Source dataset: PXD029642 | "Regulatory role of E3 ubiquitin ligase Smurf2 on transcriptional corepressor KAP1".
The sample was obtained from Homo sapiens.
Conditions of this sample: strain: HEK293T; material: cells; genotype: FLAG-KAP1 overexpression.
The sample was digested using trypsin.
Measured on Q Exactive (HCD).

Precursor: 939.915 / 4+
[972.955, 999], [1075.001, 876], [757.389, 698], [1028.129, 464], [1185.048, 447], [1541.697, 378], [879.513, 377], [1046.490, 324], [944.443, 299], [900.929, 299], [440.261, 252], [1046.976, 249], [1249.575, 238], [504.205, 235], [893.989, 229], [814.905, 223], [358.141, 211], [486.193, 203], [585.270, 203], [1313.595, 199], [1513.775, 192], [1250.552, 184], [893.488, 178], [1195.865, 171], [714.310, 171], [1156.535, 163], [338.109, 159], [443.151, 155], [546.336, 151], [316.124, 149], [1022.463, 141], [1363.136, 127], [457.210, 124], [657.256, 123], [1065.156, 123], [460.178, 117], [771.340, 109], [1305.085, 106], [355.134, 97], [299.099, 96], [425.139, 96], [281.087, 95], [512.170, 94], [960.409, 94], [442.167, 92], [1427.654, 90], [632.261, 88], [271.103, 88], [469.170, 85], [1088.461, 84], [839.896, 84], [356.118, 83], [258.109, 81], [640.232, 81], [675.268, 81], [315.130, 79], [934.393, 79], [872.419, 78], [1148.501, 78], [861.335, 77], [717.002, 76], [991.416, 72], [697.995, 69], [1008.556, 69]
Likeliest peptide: (+43.01)-QGSGSSQPMEVQEGYGFGSGDDPYSSAEPHVSGVKR - low, 55%
Fragment assignments: y5+ = 546.34 | y8+ = 879.51 | y8++ = 440.26 | y9+ = 1008.56 | y14+ = 1513.78 | y14++ = 757.39 | y15++ = 814.91 | y16++ = 872.42 | y17++ = 900.93 | y18++ = 944.44 | y19++ = 972.96 | y20++ = 1046.49 | y20+++ = 698.00 | y21++ = 1075.00 | y21+++ = 717.00 | y22++ = 1156.54 | y23++ = 1185.05 | y24++ = 1249.58 | y25++ = 1313.60 | y26++ = 1363.14 | y27++ = 1427.65 | y29++ = 1541.70 | y29+++ = 1028.13 | y35+++ = 1195.87 | b3+ = 316.12 | b5+ = 460.18 | b7+ = 675.27 | y25-NH3++ = 1305.09 | b3-NH3+ = 299.10 | b4-H2O+ = 355.13 | b4-NH3+ = 356.12 | b5-H2O+ = 442.17 | b5-NH3+ = 443.15 | b7-H2O+ = 657.26 | int QE = 258.11 | int QEG = 315.13 | int PME = 358.14 | int PMEV = 457.21 | int PMEVQ = 585.27 | int PMEVQE = 714.31